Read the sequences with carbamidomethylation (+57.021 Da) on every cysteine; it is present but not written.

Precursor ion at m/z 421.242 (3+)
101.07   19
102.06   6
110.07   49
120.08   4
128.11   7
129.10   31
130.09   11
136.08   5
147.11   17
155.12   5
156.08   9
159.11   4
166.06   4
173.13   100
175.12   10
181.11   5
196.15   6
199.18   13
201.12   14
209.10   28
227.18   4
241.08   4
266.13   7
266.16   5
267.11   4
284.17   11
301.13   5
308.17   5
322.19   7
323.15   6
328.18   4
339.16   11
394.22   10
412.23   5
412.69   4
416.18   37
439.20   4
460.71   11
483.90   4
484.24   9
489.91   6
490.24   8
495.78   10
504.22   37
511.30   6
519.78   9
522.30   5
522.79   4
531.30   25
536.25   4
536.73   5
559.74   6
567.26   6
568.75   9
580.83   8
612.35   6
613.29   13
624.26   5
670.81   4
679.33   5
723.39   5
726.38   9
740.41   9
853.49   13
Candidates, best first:
- TVAHIQTVQHK [0.99]
PTMs: none
Elemental formula: C55H92N18O16
Monoisotopic mass: 1260.6939 Da
Intensity explained: 57%
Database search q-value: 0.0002
Taxon: Mus musculus
Observed mass: 1260.704 Da
Peak identities: 101.07 -> immonium Q, 110.07 -> immonium H, 129.10 -> y1-H2O, 130.09 -> y1-NH3, 147.11 -> y1, 173.13 -> a2, 181.11 -> int AH-CO, 201.12 -> b2, 209.10 -> int AH, 266.13 -> int QH, 266.16 -> y2-H2O, 284.17 -> y2, 308.17 -> int VAH, 322.19 -> int AHI, 394.22 -> y3-H2O, 412.23 -> y3, 495.78 -> y8(2+), 511.30 -> y4, 522.79 -> y9-NH3(2+), 531.30 -> y9(2+), 580.83 -> y10(2+), 612.35 -> y5, 723.39 -> y6-NH3, 740.41 -> y6, 853.49 -> y7

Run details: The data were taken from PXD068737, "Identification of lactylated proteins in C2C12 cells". Source species: Mus musculus. Sample details: strain: C2C12; material: cells; treatment: lactate; dose: 50 mM; extract: anti-lactyl-lysine immunoprecipitation. Digestion of the proteins employed trypsin. Instrument: Orbitrap Exploris 480 (fragmentation by HCD).